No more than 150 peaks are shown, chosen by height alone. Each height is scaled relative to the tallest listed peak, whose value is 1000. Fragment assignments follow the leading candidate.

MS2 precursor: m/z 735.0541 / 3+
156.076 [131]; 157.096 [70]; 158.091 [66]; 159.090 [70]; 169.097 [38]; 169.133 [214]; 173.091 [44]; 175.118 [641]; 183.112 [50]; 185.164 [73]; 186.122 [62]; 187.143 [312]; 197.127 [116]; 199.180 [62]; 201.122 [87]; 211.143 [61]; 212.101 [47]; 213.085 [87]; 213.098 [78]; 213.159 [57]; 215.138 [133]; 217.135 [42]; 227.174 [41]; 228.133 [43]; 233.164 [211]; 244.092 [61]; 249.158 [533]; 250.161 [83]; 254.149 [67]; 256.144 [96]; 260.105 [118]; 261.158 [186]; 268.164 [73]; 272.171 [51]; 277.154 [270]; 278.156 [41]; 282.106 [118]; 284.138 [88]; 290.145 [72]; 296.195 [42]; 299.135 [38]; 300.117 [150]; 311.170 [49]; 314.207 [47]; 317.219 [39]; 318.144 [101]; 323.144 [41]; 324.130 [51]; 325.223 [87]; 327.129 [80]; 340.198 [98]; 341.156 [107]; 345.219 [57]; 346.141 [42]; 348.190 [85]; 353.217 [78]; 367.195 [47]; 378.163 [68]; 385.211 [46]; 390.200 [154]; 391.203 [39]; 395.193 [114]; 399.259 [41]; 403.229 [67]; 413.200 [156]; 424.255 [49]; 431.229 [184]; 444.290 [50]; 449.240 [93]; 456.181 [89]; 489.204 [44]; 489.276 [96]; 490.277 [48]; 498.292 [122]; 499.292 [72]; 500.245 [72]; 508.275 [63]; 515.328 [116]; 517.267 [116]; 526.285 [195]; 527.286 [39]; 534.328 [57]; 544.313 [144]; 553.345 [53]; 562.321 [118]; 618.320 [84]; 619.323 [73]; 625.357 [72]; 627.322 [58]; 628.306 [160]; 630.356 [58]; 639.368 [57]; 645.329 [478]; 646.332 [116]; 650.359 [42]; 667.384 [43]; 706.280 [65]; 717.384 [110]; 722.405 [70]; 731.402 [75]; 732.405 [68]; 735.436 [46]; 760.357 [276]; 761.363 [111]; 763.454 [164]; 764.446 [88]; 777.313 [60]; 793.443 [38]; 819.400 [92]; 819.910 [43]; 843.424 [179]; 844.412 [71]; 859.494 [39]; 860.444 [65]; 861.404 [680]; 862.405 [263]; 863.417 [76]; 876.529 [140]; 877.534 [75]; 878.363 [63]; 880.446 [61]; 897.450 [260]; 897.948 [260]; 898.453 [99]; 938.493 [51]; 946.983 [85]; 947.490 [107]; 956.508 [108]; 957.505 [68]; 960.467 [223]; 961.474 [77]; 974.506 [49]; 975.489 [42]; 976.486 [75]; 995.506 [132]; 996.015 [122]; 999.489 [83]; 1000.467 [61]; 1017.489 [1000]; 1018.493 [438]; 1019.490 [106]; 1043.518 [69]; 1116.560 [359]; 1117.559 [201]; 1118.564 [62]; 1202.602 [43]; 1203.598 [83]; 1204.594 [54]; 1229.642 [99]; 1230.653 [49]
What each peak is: 175.12 (y1); 290.15 (y2); 403.23 (y3); 517.27 (y4); 645.33 (y5); 760.36 (y6); 861.40 (y7); 960.47 (y8); 1017.49 (y9); 1116.56 (y10); 1229.64 (y11); 619.32 (y17+++); 277.15 (b2); 348.19 (b3); 449.24 (b4); 562.32 (b5); 974.51 (b9); 158.09 (y1-NH3); 500.25 (y4-NH3); 627.32 (y5-H2O); 628.31 (y5-NH3); 999.49 (y9-H2O); 1000.47 (y9-NH3); 431.23 (b4-H2O); 544.31 (b5-H2O); 843.42 (b8-H2O); 956.51 (b9-H2O); 249.16 (a2); 534.33 (a5); 157.10 (int(VG)); 173.09 (int(AT)); 183.11 (int(SL-H2O)); 185.16 (int(LV-CO)); 187.14 (int(TL-CO)); 197.13 (int(TL-H2O)); 199.18 (int(LL-CO)); 201.12 (int(SL)); 211.14 (int(LP)); 213.09 (int(PD)); 213.16 (int(LV)); 215.14 (int(TL)); 227.17 (int(LL)); 228.13 (int(NL)); 244.09 (int(DQ)); 282.11 (int(PDS-H2O)); 296.20 (int(SLL-H2O)); 300.12 (int(PDS)); 314.21 (int(SLL)); 413.20 (int(LPDS)); 526.29 (int(PDSLL)); 625.36 (int(PDSLLV)); 250.16 (a2 M+1); 278.16 (b2 M+1); 527.29 (int(PDSLL) M+1); 646.33 (y5 M+1); 761.36 (y6 M+1); 862.41 (y7 M+1); 957.51 (b9-H2O M+1); 961.47 (y8 M+1); 1018.49 (y9 M+1); 1019.49 (y9 M+2); 1117.56 (y10 M+1); 1118.56 (y10 M+2); 1230.65 (y11 M+1)
Peptide matches: {"LYATLPDSLLVGVTDQNLDR": "high, 99%"}
Modified residues: none | Calculated monoisotopic mass: 2202.1532 Da | Error: -5.8 ppm | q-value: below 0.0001 | Source protein: Putative Oxidoreductase, Gfo/Idh/MocA family (NITMOv2_3534, A0A0K2GG66)

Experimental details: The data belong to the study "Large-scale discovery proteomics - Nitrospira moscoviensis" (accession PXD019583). This sample is of Nitrospira moscoviensis origin. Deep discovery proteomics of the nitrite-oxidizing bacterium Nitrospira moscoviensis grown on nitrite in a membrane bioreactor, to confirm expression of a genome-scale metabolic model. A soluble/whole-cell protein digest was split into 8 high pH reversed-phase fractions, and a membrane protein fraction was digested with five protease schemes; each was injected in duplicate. Conditions of this sample: run type: fraction series; strain: M-1; genome: NZ_CP011801.1; material: cells; medium: NOB mineral salts medium with nitrite; setting: membrane bioreactor, steady state; extract: soluble protein fraction, high pH reversed-phase fractionated; fraction: high pH fraction 6. Digestion: trypsin. Data were collected on Q Exactive.